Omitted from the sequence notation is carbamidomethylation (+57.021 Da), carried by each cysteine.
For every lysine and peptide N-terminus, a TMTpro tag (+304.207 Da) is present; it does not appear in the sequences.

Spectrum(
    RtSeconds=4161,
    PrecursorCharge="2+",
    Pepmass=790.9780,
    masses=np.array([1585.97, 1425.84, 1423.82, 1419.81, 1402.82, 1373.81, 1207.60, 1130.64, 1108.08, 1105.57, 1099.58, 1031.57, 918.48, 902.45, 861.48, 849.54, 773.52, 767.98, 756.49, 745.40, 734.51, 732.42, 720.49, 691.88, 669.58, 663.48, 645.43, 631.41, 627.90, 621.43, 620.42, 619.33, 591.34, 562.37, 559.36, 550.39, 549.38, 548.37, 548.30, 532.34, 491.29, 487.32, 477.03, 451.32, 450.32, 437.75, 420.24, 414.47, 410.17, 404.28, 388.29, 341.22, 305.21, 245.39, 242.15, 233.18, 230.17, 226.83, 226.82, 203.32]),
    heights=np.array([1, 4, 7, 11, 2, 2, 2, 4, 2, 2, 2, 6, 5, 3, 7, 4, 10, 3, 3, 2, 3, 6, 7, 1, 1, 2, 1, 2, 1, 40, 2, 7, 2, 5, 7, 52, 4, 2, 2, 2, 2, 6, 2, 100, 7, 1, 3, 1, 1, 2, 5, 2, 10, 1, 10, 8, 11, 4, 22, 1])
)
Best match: S[Formyl]QAIEGLVK
Conf.: probable
Could also be: none in contention
Modifications: formylation on S1
Formula: C58[13C]14H123N13[15N]4O21
Calculated mass: 1579.9431 Da
Error: -1.0 ppm
Backbone bonds with an ion: 8 of 8
Observed mass: 1579.941 Da
Labelled peaks:
- 305.21: whole tag
- 420.24: b1
- 451.32: y1
- 548.30: b2
- 550.39: y2
- 591.34: a3
- 619.33: b3
- 663.48: y3
- 720.49: y4
- 732.42: b4
- 849.54: y5
- 861.48: b5
- 918.48: b6
- 1031.57: b7
- 1130.64: b8

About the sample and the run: enzyme=trypsin. For these measurements the instrument was Orbitrap Fusion Lumos.